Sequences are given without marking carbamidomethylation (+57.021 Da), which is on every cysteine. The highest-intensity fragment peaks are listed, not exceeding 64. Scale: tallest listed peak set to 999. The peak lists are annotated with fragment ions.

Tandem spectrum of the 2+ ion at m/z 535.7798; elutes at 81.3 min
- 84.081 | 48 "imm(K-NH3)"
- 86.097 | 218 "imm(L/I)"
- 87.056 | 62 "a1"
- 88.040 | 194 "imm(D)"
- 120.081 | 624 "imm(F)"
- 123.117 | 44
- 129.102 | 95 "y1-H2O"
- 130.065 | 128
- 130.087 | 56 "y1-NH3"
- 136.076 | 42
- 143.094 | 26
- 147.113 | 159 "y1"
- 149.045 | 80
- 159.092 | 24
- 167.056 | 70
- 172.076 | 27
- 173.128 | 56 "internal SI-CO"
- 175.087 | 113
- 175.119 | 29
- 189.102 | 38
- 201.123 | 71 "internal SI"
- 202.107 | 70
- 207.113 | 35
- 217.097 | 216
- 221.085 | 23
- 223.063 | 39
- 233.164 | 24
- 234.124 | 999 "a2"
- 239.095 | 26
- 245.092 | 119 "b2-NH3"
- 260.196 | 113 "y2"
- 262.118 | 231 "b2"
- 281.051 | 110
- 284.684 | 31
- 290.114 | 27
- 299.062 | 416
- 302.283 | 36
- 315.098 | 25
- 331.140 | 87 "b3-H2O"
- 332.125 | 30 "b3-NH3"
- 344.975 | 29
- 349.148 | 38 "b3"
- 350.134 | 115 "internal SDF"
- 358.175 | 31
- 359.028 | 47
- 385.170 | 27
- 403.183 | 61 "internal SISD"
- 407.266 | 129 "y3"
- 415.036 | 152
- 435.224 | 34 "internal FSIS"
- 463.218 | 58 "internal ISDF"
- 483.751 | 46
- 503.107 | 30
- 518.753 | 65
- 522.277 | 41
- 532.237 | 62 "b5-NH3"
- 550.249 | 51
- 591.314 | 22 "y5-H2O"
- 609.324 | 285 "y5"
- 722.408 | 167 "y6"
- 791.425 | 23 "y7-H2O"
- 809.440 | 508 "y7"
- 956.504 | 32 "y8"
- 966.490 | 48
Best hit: NFSISDFLK
Match confidence: 0.99
Chemical formula: C50H75N11O15
Mass error: +0.6 ppm
Bonds covered: 7 of 8
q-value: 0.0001
From protein: FAD linked oxidase domain-containing protein (Esi_0523_0007, D7G3R7)
Residues: 364-372
Taxon: Ectocarpus siliculosus
Neutral mass: 1069.545 Da
Residues the ladder does not order: S5-D6

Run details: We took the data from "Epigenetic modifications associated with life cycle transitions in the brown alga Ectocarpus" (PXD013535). The sample comes from Ectocarpus siliculosus. Recorded for this sample: strain: Ec32; material: histones from isolated nuclei; extract: acid-extracted histones, SDS-PAGE gel band, protease digest. Peptides were produced with trypsin as the protease. Acquisition: HCD on Q Exactive HF-X.